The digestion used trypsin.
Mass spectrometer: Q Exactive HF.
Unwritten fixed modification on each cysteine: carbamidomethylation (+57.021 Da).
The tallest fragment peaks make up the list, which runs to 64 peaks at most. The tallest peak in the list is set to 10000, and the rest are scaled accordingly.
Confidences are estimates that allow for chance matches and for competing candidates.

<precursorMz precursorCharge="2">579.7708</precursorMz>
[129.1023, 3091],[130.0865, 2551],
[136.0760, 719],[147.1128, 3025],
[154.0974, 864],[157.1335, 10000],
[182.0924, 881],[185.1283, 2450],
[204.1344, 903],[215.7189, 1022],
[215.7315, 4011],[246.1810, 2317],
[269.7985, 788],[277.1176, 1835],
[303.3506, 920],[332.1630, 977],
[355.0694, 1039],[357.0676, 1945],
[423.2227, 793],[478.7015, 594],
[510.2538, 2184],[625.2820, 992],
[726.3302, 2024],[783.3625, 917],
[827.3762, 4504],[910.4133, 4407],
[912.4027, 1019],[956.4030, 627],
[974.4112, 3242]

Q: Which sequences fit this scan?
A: AIM[Oxidation]TTDSFEK
Estimated probability: 99%
Runners-up: n/a

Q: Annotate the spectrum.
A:
  129.1023 y1-18
  130.0865 y1-17
  147.1128 y1
  157.1335 a2
  185.1283 b2
  277.1176 int(FE)
  332.1630 b3
  423.2227 y3
  478.7015 y8-18^2
  510.2538 y4
  625.2820 y5
  726.3302 y6
  827.3762 y7
  910.4133 y8-64
  956.4030 y8-18
  974.4112 y8

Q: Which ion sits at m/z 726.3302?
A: m/z 726.3302 = y6; the last 6 residues (TDSFEK), charge 1+.

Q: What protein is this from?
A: Arginine biosynthesis bifunctional protein ArgJ (argJ, B9L6H9, Nautilia profundicola), residues 147 to 156.

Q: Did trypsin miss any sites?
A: Missed sites: 0.

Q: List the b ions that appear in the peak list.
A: b2 and b3.